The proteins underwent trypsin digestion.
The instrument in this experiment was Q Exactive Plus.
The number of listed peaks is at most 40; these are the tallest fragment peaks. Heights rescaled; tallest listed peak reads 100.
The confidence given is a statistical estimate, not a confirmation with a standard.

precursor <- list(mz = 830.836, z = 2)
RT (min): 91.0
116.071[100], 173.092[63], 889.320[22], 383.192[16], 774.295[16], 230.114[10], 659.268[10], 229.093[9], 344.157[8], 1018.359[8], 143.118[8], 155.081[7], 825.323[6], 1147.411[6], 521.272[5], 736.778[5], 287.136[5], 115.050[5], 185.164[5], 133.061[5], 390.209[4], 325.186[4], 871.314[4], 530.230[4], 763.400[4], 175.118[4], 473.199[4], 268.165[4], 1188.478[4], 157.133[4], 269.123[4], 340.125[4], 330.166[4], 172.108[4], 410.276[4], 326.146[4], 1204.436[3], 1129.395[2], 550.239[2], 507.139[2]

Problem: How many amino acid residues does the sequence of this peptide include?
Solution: Peptide length = 17 residues.

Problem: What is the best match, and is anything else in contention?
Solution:
  GIPGLDM[Oxidation]EDDEEGGGGP, near certain, 99%

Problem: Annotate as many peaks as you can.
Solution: 116.071 y1, 173.092 y2, 383.192 int. PGLD, 230.114 y3, 659.268 int. PGLDM[Oxidation]E, 229.093 int. GGGG, 344.157 y5, 143.118 a2, 155.081 y2-H2O, 287.136 y4, 115.050 int. GG, 325.186 b4, 530.230 int. PGLDM[Oxidation], 473.199 y6, 268.165 b3, 1188.478 b11, 269.123 y4-H2O, 507.139 int. DM[Oxidation]ED

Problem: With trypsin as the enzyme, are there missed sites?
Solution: None present.

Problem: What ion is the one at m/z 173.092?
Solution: m/z 173.092 represents y2, namely the last 2 residues (GP), charge 1+.

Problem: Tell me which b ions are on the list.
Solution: b3, b4 and b11.

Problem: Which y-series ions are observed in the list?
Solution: y1, y2, y3, y4, y5 and y6.